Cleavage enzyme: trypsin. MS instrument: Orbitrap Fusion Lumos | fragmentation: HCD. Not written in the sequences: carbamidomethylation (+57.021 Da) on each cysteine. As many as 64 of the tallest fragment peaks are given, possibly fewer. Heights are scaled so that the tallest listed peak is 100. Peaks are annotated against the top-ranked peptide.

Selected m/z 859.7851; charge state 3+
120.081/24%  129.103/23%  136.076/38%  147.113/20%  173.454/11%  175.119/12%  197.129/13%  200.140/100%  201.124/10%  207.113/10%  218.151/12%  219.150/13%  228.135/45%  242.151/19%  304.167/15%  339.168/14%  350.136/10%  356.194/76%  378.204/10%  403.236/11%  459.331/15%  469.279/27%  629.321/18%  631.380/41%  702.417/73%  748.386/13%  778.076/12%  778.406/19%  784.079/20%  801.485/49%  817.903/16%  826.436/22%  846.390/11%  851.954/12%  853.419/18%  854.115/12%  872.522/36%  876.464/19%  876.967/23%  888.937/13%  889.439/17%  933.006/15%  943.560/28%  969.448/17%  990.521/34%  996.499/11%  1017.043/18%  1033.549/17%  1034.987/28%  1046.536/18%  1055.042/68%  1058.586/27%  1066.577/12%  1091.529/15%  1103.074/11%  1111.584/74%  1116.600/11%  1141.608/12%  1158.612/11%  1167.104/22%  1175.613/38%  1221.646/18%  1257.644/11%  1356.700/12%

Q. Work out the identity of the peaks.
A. 147.113 y_1 | 218.151 y_2 | 459.331 y_4 | 631.380 y_6 | 702.417 y_7 | 801.485 y_8 | 872.522 y_9 | 943.560 y_10 | 1058.586 y_11 | 1221.646 y_12 | 876.464 y_17^2 | 933.006 y_18^2 | 990.521 y_19^2 | 1055.042 y_20^2 | 1111.584 y_21^2 | 1175.613 y_22^2 | 784.079 y_22^3 | 228.135 b_2 | 356.194 b_3 | 469.279 b_4 | 826.436 b_7 | 1257.644 b_11 | 629.321 b_11^2 | 1356.700 b_12 | 817.903 b_14^2 | 853.419 b_15^2 | 888.937 b_16^2 | 129.103 y_1-18 | 201.124 y_2-17 | 1046.536 y_20-17^2 | 1103.074 y_21-17^2 | 1167.104 y_22-17^2 | 339.168 b_3-17 | 996.499 b_9-18 | 200.140 a_2 | 854.115 prec-17^3 | 242.151 internal-LQ | 350.136 internal-YDA | 136.076 immonium Y | 876.967 y_17^2 iso1 | 889.439 b_16^2 iso1

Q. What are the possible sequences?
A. NLQIEDITSKDVYDAAVAGDKLAK
Estimated confidence: very high, 99%
Alternative assignments: none